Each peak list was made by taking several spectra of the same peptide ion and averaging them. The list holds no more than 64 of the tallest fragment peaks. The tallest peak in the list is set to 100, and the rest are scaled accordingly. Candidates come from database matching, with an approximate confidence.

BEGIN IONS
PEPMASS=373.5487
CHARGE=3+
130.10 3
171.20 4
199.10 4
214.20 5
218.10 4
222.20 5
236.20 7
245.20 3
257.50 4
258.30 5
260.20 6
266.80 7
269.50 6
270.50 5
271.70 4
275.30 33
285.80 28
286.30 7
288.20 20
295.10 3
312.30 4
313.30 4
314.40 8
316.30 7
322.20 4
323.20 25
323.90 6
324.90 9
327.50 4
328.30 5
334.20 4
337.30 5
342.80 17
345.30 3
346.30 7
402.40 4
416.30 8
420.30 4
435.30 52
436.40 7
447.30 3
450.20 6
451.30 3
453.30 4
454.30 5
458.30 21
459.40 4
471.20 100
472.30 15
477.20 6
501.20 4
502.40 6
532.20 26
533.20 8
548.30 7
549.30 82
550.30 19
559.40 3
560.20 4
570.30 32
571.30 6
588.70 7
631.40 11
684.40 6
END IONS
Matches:
#1 KNEVVNFLR, probability 99%
Modifications: none | Elemental formula: C50H83N15O14 | Monoisotopic mass: 1117.6244 Da | Explained intensity: 59% | Stretches of unproven order: K1-V4, L8-R9
Labelled peaks: y4++ at 275.30, b5++ at 285.80, y2 at 288.20, y5++ at 324.90, b6++ at 342.80, b7++ at 416.30, y3 at 435.30, y3 isotope at 436.40, b4 at 471.20, b4 isotope at 472.30, y4 at 549.30, y4 isotope at 550.30, b5 at 570.30, b5 isotope at 571.30, b6 at 684.40

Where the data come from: The sample was prepared from Escherichia coli. Fragmentation method: CID. The fragment scans are low resolution (about ±0.5 m/z).